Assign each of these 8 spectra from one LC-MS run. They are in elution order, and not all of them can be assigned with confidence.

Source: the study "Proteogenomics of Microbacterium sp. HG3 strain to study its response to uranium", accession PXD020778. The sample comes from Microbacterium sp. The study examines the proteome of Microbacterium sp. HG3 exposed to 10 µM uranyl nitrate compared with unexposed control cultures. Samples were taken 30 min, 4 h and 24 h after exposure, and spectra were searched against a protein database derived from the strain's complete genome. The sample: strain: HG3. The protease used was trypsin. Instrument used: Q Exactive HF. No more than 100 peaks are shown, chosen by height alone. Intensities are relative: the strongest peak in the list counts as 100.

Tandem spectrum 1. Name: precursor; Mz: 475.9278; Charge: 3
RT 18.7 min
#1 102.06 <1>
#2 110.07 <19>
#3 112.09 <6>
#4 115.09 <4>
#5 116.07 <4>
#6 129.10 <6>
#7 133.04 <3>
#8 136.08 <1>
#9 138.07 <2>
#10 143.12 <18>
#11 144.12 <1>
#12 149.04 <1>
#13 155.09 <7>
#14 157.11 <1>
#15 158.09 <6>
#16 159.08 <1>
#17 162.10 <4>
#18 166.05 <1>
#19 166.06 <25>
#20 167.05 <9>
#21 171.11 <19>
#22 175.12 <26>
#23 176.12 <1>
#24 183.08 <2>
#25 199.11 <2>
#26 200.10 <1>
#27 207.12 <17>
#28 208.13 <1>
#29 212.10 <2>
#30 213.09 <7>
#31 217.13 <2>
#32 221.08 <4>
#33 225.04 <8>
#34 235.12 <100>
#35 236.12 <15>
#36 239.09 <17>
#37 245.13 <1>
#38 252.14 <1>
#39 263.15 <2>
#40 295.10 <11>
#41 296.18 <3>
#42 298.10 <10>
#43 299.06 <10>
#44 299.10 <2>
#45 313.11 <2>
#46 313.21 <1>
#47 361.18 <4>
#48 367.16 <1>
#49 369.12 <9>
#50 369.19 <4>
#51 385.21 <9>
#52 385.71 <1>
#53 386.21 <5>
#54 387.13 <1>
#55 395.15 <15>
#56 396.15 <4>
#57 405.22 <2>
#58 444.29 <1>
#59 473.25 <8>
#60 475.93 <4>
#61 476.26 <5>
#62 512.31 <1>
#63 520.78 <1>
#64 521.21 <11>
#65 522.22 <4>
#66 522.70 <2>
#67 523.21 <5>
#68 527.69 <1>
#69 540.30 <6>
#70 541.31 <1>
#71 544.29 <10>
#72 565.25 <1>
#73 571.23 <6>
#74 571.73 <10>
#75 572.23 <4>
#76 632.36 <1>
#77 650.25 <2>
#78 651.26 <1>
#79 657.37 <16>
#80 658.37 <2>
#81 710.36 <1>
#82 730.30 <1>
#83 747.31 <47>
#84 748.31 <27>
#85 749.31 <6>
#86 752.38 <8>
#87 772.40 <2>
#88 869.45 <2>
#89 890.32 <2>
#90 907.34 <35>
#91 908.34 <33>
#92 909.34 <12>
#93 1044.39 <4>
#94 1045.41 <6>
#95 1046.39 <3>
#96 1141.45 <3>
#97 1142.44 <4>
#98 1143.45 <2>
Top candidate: RRPFPDLASPNR [very strong]
Assigned peaks: 175.12 -> y1 | 473.25 -> y4 | 544.29 -> y5 | 657.37 -> y6 | 772.40 -> y7 | 869.45 -> y8 | 313.21 -> b2 | 157.11 -> b2²⁺ | 385.21 -> b6²⁺ | 520.78 -> b9²⁺ | 158.09 -> y1-NH3 | 369.19 -> y3-NH3 | 296.18 -> b2-NH3 | 540.30 -> b4-NH3 | 752.38 -> b6-NH3 | 475.93 -> precursor³⁺ | 112.09 -> imm R-NH3 | 176.12 -> y1+i | 385.71 -> b6²⁺+i | 541.31 -> b4-NH3+i | 658.37 -> y6+i
Further peaks fit a co-eluting peptide: IGIPHC[Carbamidomethyl]PEC[Carbamidomethyl]GER/3 at m/z 475.55, with 171.11 -> b2 | 361.18 -> y3 | 521.21 -> y4 | 650.25 -> y5 | 747.31 -> y6 | 907.34 -> y7 | 1141.45 -> y9

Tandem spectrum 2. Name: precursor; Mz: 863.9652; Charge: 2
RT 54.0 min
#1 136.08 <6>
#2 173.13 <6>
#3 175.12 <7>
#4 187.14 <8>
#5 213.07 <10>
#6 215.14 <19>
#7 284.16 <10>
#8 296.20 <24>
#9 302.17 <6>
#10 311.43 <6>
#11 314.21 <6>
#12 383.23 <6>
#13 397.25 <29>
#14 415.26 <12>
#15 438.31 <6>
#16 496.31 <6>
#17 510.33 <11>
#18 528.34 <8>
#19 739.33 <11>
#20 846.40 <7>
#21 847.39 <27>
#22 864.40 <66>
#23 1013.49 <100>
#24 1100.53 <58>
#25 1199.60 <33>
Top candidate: ITVTLVSPPTEQADQK [strong]
Assigned peaks: 1013.49 -> y9 | 1100.53 -> y10 | 1199.60 -> y11 | 215.14 -> b2 | 314.21 -> b3 | 415.26 -> b4 | 528.34 -> b5 | 296.20 -> b3-H2O | 397.25 -> b4-H2O | 510.33 -> b5-H2O | 187.14 -> a2 | 284.16 -> VSP internal | 302.17 -> TVT internal

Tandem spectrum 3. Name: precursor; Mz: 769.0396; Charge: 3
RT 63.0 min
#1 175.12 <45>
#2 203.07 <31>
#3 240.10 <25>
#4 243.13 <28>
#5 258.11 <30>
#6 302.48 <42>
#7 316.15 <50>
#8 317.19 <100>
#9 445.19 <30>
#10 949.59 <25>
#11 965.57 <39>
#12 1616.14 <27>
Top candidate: SDLEQEPSSAAGLFGDRIDAAR [weak]
Assigned peaks: 175.12 -> y1 | 317.19 -> y3 | 203.07 -> b2 | 316.15 -> b3 | 445.19 -> b4 | 240.10 -> EQ-H2O internal | 243.13 -> LE internal | 258.11 -> EQ internal

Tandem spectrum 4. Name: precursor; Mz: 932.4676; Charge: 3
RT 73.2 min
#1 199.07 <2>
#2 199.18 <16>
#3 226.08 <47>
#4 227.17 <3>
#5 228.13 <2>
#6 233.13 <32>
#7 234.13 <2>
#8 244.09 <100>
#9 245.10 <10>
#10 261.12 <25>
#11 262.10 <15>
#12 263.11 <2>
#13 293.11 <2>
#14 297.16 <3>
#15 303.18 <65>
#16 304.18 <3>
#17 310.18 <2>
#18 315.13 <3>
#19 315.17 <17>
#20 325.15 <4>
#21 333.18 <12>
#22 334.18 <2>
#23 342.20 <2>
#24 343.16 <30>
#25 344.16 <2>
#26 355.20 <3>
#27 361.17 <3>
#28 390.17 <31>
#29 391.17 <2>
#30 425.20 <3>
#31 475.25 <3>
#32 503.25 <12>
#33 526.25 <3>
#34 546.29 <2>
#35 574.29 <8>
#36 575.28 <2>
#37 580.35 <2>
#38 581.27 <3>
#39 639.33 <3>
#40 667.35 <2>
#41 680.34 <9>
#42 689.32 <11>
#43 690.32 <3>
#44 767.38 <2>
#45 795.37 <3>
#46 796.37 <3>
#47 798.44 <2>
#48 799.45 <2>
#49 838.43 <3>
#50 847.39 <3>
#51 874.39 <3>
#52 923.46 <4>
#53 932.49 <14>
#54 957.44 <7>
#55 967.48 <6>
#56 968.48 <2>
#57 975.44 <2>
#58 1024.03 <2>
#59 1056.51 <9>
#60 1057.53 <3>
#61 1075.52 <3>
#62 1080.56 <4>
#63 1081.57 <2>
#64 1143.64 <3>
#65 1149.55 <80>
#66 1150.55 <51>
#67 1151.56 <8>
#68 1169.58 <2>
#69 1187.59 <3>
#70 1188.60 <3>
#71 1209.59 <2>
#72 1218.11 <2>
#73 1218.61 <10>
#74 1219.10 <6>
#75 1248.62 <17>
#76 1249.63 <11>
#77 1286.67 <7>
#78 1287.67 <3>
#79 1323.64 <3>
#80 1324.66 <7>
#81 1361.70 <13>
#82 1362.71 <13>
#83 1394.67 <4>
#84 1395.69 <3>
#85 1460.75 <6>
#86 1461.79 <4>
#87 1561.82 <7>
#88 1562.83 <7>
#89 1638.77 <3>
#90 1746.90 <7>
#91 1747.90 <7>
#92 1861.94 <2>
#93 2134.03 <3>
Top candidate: SSSVPYELADGGATVLVPEKDVYDQR [very strong]
Assigned peaks: 303.18 -> y2 | 581.27 -> y4 | 680.34 -> y5 | 795.37 -> y6 | 923.46 -> y7 | 1149.55 -> y9 | 575.28 -> y9²⁺ | 1248.62 -> y10 | 1361.70 -> y11 | 1460.75 -> y12 | 1561.82 -> y13 | 1746.90 -> y16 | 1861.94 -> y17 | 1169.58 -> y21²⁺ | 1218.11 -> y22²⁺ | 262.10 -> b3 | 361.17 -> b4 | 1209.59 -> y22-NH3²⁺ | 244.09 -> b3-H2O | 343.16 -> b4-H2O | 333.18 -> a4 | 233.13 -> PY-CO internal | 261.12 -> PY internal | 293.11 -> YE internal | 355.20 -> PEK internal | 390.17 -> PYE internal | 503.25 -> PYEL internal | 574.29 -> PYELA internal | 234.13 -> PY-CO internal+i | 245.10 -> b3-H2O+i | 263.11 -> b3+i | 304.18 -> y2+i | 334.18 -> a4+i | 344.16 -> b4-H2O+i | 391.17 -> PYE internal+i | 796.37 -> y6+i | 1150.55 -> y9+i | 1151.56 -> y9+2i | 1249.63 -> y10+i | 1362.71 -> y11+i | 1562.83 -> y13+i | 1747.90 -> y16+i
Further peaks fit a co-eluting peptide: IIDQANELEAQITDYK/2 at m/z 932.47, with 227.17 -> b2 | 342.20 -> b3 | 425.20 -> y3 | 526.25 -> y4 | 639.33 -> y5 | 838.43 -> y7 | 1080.56 -> y9 | 1323.64 -> y11

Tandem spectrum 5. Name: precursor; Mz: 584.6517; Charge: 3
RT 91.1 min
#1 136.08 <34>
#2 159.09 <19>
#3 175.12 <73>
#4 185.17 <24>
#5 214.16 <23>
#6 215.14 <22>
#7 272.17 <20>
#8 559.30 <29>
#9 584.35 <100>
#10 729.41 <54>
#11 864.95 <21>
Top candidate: LVGEIDPAEVGIWTPR [strong]
Assigned peaks: 175.12 -> y1 | 272.17 -> y2 | 559.30 -> y4 | 729.41 -> y6 | 185.17 -> a2 | 159.09 -> imm W

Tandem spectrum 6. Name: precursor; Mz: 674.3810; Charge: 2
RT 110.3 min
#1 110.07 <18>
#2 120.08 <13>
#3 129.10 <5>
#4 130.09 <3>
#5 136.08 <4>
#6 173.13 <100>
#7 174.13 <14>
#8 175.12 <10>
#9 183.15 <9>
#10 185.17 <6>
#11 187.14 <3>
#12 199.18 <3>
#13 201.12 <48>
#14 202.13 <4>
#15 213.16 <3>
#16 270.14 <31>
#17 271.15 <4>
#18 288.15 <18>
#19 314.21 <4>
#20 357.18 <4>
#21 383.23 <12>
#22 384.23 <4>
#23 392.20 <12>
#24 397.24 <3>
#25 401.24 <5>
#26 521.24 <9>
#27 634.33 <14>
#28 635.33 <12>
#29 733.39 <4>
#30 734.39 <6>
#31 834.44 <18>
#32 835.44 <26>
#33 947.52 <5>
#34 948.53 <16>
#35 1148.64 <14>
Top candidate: SLSLLTVLENMK [very strong]
Assigned peaks: 392.20 -> y3 | 521.24 -> y4 | 634.33 -> y5 | 733.39 -> y6 | 834.44 -> y7 | 947.52 -> y8 | 201.12 -> b2 | 288.15 -> b3 | 401.24 -> b4 | 129.10 -> y1-H2O | 130.09 -> y1-NH3 | 270.14 -> b3-H2O | 383.23 -> b4-H2O | 173.13 -> a2 | 185.17 -> VL-CO internal | 213.16 -> VL internal | 314.21 -> LSL internal | 357.18 -> LEN internal | 174.13 -> a2+i | 202.13 -> b2+i | 271.15 -> b3-H2O+i | 384.23 -> b4-H2O+i

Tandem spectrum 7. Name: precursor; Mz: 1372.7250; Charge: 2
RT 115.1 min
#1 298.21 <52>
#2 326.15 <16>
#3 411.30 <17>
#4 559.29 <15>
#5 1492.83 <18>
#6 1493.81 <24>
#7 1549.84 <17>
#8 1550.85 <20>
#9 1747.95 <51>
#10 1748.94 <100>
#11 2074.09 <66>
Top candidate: AIILC[Carbamidomethyl]TPNNPTGPIITSAEFAAFVAR [weak]
Assigned peaks: 1492.83 -> y14 | 1549.84 -> y15 | 1747.95 -> y17 | 298.21 -> b3 | 411.30 -> b4 | 326.15 -> PNN internal | 1748.94 -> y17+i

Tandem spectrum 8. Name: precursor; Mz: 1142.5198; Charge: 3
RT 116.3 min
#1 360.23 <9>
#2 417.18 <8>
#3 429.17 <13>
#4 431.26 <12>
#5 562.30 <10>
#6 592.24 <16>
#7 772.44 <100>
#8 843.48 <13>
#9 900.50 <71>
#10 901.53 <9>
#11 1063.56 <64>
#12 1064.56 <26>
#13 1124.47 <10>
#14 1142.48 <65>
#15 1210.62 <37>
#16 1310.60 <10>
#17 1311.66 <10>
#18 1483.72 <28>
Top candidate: NANEYWTEDWVNYGTVDGTFYGAPLMANVK [strong]
Assigned peaks: 360.23 -> y3 | 431.26 -> y4 | 562.30 -> y5 | 772.44 -> y7 | 843.48 -> y8 | 900.50 -> y9 | 1063.56 -> y10 | 1210.62 -> y11 | 1311.66 -> y12 | 1483.72 -> y14 | 429.17 -> b4 | 592.24 -> b5 | 417.18 -> WTE internal | 1064.56 -> y10+i